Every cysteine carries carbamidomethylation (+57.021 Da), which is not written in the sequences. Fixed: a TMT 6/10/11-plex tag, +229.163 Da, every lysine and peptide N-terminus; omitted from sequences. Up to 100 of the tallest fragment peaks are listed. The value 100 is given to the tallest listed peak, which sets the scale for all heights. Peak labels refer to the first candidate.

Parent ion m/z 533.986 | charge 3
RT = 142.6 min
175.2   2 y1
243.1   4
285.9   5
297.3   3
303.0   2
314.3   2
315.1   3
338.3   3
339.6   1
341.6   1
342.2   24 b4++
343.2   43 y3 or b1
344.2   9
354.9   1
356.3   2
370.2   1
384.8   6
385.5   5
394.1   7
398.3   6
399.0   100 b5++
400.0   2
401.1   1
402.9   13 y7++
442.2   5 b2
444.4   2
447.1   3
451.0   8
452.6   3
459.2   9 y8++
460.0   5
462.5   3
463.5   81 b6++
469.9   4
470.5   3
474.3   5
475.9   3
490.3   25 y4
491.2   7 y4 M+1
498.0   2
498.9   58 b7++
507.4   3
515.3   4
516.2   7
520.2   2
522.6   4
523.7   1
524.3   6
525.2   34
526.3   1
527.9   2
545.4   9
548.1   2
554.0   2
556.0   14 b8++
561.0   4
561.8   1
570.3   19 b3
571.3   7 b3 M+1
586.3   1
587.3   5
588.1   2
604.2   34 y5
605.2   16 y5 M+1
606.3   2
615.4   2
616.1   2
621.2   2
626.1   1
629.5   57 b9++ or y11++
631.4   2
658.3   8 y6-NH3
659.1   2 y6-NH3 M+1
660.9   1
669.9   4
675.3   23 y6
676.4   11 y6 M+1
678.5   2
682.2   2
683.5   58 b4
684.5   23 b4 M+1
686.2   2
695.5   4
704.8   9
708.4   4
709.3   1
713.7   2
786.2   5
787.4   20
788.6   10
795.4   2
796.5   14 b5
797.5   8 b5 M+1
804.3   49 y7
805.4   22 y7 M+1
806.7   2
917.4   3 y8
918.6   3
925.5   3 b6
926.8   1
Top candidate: LVQLIEANFPAR [99%]
PTMs: only the fixed ones
Theoretical neutral mass: 1598.9347 Da
Intensity explained: 72%
Bond coverage: 8 of 11
From protein: Hydrogenase maturase HydF (M4QSK6)
Residues: 271-282
Protein's organism: Paratrimastix pyriformis
Precursor neutral mass: 1598.936 Da

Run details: Organism(s): Paratrimastix pyriformis. The sample: material: cells; tmt channels: differential centrifugation subcellular fractions (LOPIT). Cleavage enzyme: trypsin. Spectra were acquired by CID fragmentation; the instrument was Orbitrap Fusion. Fragment m/z values are accurate only to about 0.5.